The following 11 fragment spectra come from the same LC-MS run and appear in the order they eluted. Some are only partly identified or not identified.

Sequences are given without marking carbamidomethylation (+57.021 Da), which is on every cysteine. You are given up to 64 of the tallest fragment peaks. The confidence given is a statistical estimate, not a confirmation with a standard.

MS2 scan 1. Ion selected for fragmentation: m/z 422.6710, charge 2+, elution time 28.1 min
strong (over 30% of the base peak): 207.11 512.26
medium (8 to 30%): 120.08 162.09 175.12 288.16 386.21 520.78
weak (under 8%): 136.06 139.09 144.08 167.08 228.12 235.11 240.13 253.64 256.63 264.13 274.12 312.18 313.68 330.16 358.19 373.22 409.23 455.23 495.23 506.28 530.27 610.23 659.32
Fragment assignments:
mz,ion
175.12,y1+
386.21,y3+
610.23,y5+
235.11,b2+
455.23,y4-H3PO4+
228.12,y4-H3PO4++
512.26,y5-H3PO4+
256.63,y5-H3PO4++
659.32,y6-H3PO4+
330.16,y6-H3PO4++
274.12,b3-H2O+
207.11,a2+
264.13,a3+
120.08,imm(F)
Possible identities:
1. SFGS[+79.9663]PNR - 98%
Calculated mass: 843.3276 Da
Source protein: Cyclin-dependent kinase 7 (CDK7, P50613)

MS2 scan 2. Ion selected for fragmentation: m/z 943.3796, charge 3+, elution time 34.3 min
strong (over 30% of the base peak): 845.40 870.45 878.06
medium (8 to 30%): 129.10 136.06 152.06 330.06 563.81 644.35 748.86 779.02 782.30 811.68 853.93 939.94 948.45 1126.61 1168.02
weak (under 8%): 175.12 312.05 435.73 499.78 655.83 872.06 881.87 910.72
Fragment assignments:
mz,ion
175.12,y1+
644.35,y6+
870.45,y8+
435.73,y8++
499.78,y9++
1126.61,y11+
563.81,y11++
655.83,y13-H3PO4++
748.86,y15-H3PO4++
910.72,p-H3PO4+++
Possible identities:
1. KAPS[+79.9663]ASDS[+79.9663]DSKADS[+79.9663]DGAKPEPVAMAR - 15%
2. KAPS[+79.9663]AS[+79.9663]DSDSKADS[+79.9663]DGAKPEPVAMAR - 15%
3. KAPSAS[+79.9663]DS[+79.9663]DSKADS[+79.9663]DGAKPEPVAMAR - 15%
4. KAPSAS[+79.9663]DSDS[+79.9663]KADS[+79.9663]DGAKPEPVAMAR - 15%

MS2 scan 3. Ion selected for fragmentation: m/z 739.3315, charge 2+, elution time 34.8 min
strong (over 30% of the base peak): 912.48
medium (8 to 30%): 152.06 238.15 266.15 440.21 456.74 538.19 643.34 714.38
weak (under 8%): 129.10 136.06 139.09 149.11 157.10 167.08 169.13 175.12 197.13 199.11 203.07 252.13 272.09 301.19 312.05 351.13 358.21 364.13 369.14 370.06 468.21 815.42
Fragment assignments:
mz,ion
301.19,y3+
358.21,y4+
643.34,y7+
714.38,y8+
815.42,y9+
912.48,y10+
456.74,y10++
203.07,b2+
370.06,b3+
129.10,y1-H2O+
272.09,b3-H3PO4+
369.14,b4-H3PO4+
468.21,b5-H3PO4+
169.13,internal-PV-CO
197.13,internal-PV
199.11,internal-PT
364.13,internal-S[+79.9663]PV
Possible identities:
1. SDS[+79.9663]PVPTAPTSGGPK - 98%
Calculated mass: 1476.6498 Da
Source protein: N(6)-adenosine-methyltransferase catalytic subunit METTL3 (METTL3, Q86U44)

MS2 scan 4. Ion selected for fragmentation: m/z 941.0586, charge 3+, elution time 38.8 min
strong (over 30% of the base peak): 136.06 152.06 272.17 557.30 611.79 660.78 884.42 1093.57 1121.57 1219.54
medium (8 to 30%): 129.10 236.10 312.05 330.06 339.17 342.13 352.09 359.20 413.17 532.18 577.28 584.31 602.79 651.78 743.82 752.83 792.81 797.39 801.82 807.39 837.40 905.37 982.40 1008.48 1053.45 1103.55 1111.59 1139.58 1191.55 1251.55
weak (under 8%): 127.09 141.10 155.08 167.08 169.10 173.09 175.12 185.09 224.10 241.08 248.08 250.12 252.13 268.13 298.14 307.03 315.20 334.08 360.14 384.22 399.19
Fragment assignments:
mz,ion
175.12,y1+
272.17,y2+
359.20,y3+
557.30,y5+
982.40,y10+
1251.55,y13+
801.82,y16++
173.09,b2+
584.31,b6+
1219.54,b12+
797.39,y9-H3PO4+
884.42,y10-H3PO4+
577.28,y13-H3PO4++
660.78,y14-H2O++
752.83,y16-H3PO4++
792.81,y16-H2O++
155.08,b2-H2O+
1008.48,b11-H3PO4+
1121.57,b12-H3PO4+
1191.55,a12+
167.08,internal-SP-H2O
185.09,internal-SP
334.08,internal-PS[+79.9663]S-H2O
352.09,internal-PS[+79.9663]S
Possible identities:
1. ATASPRPS[+79.9663]SGNIPS[+79.9663]SPTASGGGS[+79.9663]PTSPR - 85%
Calculated mass: 2820.1518 Da
Source protein: Bridging integrator 2 (BIN2, Q9UBW5)

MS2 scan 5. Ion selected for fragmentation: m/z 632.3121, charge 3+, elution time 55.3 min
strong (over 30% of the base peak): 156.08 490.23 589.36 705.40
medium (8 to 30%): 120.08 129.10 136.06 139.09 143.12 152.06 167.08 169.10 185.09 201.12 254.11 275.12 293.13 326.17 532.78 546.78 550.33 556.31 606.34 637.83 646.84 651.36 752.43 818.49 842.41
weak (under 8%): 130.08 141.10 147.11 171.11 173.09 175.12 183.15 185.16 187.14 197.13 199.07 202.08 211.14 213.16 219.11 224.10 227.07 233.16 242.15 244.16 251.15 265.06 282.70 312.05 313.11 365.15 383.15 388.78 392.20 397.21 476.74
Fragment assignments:
mz,ion
156.08,y1+
293.13,y2+
392.20,y3+
606.34,y5+
705.40,y6+
818.49,y7+
651.36,y11++
265.06,b2+
275.12,y2-H2O+
167.08,b2-H3PO4+
254.11,b3-H3PO4+
383.15,b4-H3PO4+
842.41,b8-H3PO4+
490.23,b9-H3PO4++
546.78,b10-H3PO4++
185.09,internal-PS
185.16,internal-IV-CO
201.12,internal-VT
213.16,internal-IV
219.11,internal-FA
251.15,internal-HI
120.08,imm(F)
Possible identities:
1. S[+79.9663]PSELFAQHIVTIVHH - 90%
2. SPS[+79.9663]ELFAQHIVTIVHH - 10%
Calculated mass: 1893.9138 Da
Source protein: Thyroid hormone receptor-associated protein 3 (THRAP3, Q9Y2W1)

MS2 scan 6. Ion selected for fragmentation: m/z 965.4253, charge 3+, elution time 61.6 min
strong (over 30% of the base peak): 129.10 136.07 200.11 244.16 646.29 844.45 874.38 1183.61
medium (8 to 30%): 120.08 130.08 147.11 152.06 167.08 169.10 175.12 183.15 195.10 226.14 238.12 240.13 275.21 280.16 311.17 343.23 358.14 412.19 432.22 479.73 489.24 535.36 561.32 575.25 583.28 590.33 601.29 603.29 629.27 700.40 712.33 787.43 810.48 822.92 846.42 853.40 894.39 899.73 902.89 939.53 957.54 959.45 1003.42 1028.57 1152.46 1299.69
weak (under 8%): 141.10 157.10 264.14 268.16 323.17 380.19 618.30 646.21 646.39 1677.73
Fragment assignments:
mz,ion
147.11,y1+
244.16,y2+
343.23,y3+
700.40,y8+
787.43,y9+
844.45,y10+
957.54,y11+
1028.57,y12+
822.92,y18++
129.10,y1-H2O+
939.53,y11-H2O+
646.21,b6-H3PO4+
1152.46,b11-H3PO4+
240.13,internal-PAA
268.16,internal-AVP
311.17,internal-PAAA
323.17,internal-PPQ
Possible identities:
1. T[+79.9663]EN[+0.9840]GTCPSPPQPLS[+79.9663]PAAALGSGSAAAVPK - 90%
Calculated mass: 2893.2606 Da
Source protein: Forkhead box protein C1 (FOXC1, Q12948)

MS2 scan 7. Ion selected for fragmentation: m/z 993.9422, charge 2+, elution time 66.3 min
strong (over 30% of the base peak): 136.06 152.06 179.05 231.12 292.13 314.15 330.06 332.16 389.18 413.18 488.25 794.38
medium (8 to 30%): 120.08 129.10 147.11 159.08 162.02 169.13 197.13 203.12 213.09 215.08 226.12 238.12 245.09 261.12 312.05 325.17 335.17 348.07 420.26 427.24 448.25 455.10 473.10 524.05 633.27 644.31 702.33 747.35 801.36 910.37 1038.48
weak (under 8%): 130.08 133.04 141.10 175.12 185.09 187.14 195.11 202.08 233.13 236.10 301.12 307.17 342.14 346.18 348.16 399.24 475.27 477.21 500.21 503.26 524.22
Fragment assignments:
mz,ion
179.05,y1+
292.13,y2+
488.25,y4+
910.37,y8+
231.12,b2+
332.16,b3+
644.31,y6-H3PO4+
314.15,b3-H2O+
427.24,b4-H2O+
203.12,a2+
346.18,internal-MTI
389.18,internal-PYQ
477.21,internal-S[+79.9663]PVI
633.27,internal-PYQPM[+15.9949]
133.04,imm(C(cam))
Possible identities:
1. VMTIPYQPM[+15.9949]PASS[+79.9663]PVIC - 65%
2. VMTIPYQPM[+15.9949]PAS[+79.9663]SPVIC - 20%
Source protein: Poly(rC)-binding protein 1 (PCBP1, Q15365)

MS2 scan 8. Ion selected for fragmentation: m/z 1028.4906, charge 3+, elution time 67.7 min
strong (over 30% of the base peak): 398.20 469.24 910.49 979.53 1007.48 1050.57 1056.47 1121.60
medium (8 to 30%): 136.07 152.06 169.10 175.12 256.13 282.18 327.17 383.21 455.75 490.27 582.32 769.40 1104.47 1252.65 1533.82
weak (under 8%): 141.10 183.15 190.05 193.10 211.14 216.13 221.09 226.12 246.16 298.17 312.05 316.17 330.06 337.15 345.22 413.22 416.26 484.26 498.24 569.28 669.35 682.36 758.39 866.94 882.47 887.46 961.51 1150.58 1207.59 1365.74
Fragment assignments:
mz,ion
175.12,y1+
383.21,y3+
498.24,y4+
569.28,y5+
682.36,y6+
769.40,y7+
882.47,y8+
979.53,y9+
490.27,y9++
1050.57,y10+
1121.60,y11+
1252.65,y12+
1365.74,y13+
1533.82,y15+
216.13,b2+
582.32,b6-H3PO4+
669.35,b7-H3PO4+
866.94,b16-H3PO4++
141.10,internal-PA-CO
169.10,internal-PA
183.15,internal-PL-CO
211.14,internal-PL
226.12,internal-QP
282.18,internal-PAL
298.17,internal-PSL
316.17,internal-ALM
413.22,internal-PALM
484.26,internal-PALMA
Possible identities:
1. SKSLS[+79.9663]PSLLGY[+79.9663]QQPALMAAPLSLADAHR isolated at M+1 - 35%
2. SKS[+79.9663]LSPSLLGY[+79.9663]QQPALMAAPLSLADAHR isolated at M+1 - 10%
3. SKSLS[+79.9663]PS[+79.9663]LLGYQQPALMAAPLSLADAHR isolated at M+1 - 10%
4. SKS[+79.9663]LS[+79.9663]PSLLGYQ[+0.9840]QPALMAAPLSLADAHR - 10%

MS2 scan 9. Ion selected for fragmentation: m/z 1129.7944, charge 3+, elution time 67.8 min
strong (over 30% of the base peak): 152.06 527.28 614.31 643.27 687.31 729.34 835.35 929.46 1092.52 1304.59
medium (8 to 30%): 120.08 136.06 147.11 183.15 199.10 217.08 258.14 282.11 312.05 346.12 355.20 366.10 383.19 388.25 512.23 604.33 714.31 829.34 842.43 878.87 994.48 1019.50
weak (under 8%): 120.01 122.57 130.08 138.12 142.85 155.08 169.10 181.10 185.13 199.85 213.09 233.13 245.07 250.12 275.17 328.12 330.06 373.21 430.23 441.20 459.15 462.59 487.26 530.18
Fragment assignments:
mz,ion
147.11,y1+
373.21,y3+
430.23,y4+
527.28,y5+
614.31,y6+
729.34,y7+
842.43,y8+
929.46,y9+
1092.52,y10+
1304.59,y12+
835.35,y15++
878.87,y16++
185.13,b2+
130.08,y1-NH3+
258.14,y2-H2O+
355.20,y3-H2O+
687.31,y13-H3PO4++
383.19,b4-H3PO4+
512.23,b5-H3PO4+
155.08,internal-PG
213.09,internal-PD
217.08,internal-DT
366.10,internal-PTS[+79.9663]
Possible identities:
1. ALS[+79.9663]EEM[+15.9949]ADTLEEGSASPTS[+79.9663]PDYSLDSPGPEK isolated at M+1 - 55%
2. ALSEEM[+15.9949]ADT[+79.9663]LEEGSASPTS[+79.9663]PDYSLDSPGPEK isolated at M+1 - 15%
3. ALSEEM[+15.9949]ADTLEEGS[+79.9663]ASPTS[+79.9663]PDYSLDSPGPEK isolated at M+1 - 10%
4. ALSEEM[+15.9949]ADTLEEGSAS[+79.9663]PTS[+79.9663]PDYSLDSPGPEK isolated at M+1 - 5%
Source protein: SAM and SH3 domain-containing protein 3 (SASH3, O75995)

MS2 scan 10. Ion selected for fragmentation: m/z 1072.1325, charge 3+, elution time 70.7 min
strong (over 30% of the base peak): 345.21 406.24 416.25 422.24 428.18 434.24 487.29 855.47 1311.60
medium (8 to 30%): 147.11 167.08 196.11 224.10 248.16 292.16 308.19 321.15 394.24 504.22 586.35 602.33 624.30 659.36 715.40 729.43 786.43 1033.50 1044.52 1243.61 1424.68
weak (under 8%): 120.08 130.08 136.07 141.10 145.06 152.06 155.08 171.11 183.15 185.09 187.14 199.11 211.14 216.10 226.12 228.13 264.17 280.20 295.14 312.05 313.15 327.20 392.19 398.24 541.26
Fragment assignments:
mz,ion
147.11,y1+
248.16,y2+
345.21,y3+
416.25,y4+
487.29,y5+
586.35,y6+
715.40,y7+
786.43,y8+
1044.52,y10+
130.08,y1-NH3+
327.20,y3-H2O+
398.24,y4-H2O+
224.10,b3-H3PO4+
321.15,b4-H3PO4+
434.24,b5-H3PO4+
602.33,b7-H3PO4+
855.47,b10-H3PO4+
155.08,internal-GP
171.11,internal-VA
183.15,internal-PL-CO
199.11,internal-PT
211.14,internal-PL
226.12,internal-PAG
308.19,internal-PPL
422.24,internal-PAGPV
Possible identities:
1. GS[+79.9663]PPLPAGPVPS[+79.9663]QDITLS[+79.9663]SEEEAEVAAPTK - 30%
2. GS[+79.9663]PPLPAGPVPSQDITLS[+79.9663]S[+79.9663]EEEAEVAAPTK - 25%
3. GS[+79.9663]PPLPAGPVPSQDIT[+79.9663]LS[+79.9663]SEEEAEVAAPTK - 15%
4. GS[+79.9663]PPLPAGPVPS[+79.9663]QDITLSS[+79.9663]EEEAEVAAPTK - 15%
Source protein: Rab-like protein 6 (RABL6, Q3YEC7)

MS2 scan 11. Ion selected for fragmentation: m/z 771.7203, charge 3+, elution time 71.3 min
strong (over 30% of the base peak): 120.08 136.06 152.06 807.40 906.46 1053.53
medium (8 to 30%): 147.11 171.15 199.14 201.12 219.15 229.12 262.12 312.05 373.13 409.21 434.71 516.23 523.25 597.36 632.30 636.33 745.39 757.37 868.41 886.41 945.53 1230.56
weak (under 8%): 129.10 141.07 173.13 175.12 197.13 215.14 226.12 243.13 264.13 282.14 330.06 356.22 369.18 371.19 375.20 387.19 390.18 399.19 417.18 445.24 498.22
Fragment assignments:
mz,ion
147.11,y1+
409.21,y3+
523.25,y4+
636.33,y5+
807.40,y7+
906.46,y8+
1053.53,y9+
229.12,b2+
387.19,b4+
516.23,b5+
886.41,b9+
129.10,y1-H2O+
369.18,b4-H2O+
498.22,b5-H2O+
868.41,b9-H2O+
201.12,a2+
371.19,internal-PTTA
375.20,internal-FNL
632.30,internal-PTTAFN
120.08,imm(F)
Possible identities:
1. VEGTEPTTAFNLFVGNLNFN[+0.9840]K - 95%
Calculated mass: 2312.1325 Da
Source protein: Nucleolin (NCL, P19338)

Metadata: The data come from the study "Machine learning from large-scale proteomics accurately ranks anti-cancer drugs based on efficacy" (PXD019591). Organism of origin: Homo sapiens. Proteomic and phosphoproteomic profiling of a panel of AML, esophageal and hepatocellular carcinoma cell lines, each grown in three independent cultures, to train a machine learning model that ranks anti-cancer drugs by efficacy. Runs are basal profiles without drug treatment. Recorded for this sample: material: cancer cell line. Digestion was done with trypsin. Which instrument? Q Exactive Plus.